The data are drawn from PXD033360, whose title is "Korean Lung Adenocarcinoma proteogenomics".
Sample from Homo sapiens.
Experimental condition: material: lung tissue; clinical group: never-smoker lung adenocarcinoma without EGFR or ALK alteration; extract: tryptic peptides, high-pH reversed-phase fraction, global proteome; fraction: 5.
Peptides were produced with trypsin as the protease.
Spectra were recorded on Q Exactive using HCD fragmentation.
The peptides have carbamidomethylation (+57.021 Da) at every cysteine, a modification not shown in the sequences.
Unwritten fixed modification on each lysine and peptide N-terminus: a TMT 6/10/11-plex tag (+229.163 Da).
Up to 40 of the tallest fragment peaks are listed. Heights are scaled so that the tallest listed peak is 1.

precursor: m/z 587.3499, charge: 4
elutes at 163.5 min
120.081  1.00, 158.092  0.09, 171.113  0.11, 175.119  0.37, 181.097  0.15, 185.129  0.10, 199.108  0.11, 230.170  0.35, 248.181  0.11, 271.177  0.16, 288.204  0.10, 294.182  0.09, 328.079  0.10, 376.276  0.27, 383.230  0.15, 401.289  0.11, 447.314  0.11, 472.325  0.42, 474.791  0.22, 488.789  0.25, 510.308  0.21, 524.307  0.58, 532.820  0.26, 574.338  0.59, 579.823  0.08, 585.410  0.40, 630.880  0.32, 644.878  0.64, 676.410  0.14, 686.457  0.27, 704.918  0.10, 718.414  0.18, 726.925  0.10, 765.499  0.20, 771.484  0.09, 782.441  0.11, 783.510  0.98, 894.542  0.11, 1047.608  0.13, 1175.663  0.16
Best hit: HGRLPWAQLFQPTIALLR
Estimated confidence: near certain
Modifications: only the fixed ones; Theoretical neutral mass: 2345.3687 Da; Intensity explained: 74%; Cleavages seen: 12 of 17; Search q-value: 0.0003; Source protein: Glutathione hydrolase 5 proenzyme (GGT5, P36269); Organism: Homo sapiens; Measured neutral mass: 2345.370 Da; Order taken from the database: H1-W6
Interpreted peaks:
F immonium 120.08
y1-NH3 158.09
int. PT-CO 171.11
y1 175.12
int. PT-H2O 181.10
int. IA 185.13
int. PT 199.11
whole tag 230.17
y2-NH3 271.18
y2 288.20
int. PTIA 383.23
y3 401.29
y4 472.33
b6^2 488.79
b7^2 524.31
b8-NH3^2 579.82
y5 585.41
b9^2 644.88
b4-NH3 676.41
y6 686.46
b10^2 718.41
y7-H2O 765.50
b11^2 782.44
y7 783.51
y8-NH3 894.54
b7 1047.61
b8 1175.66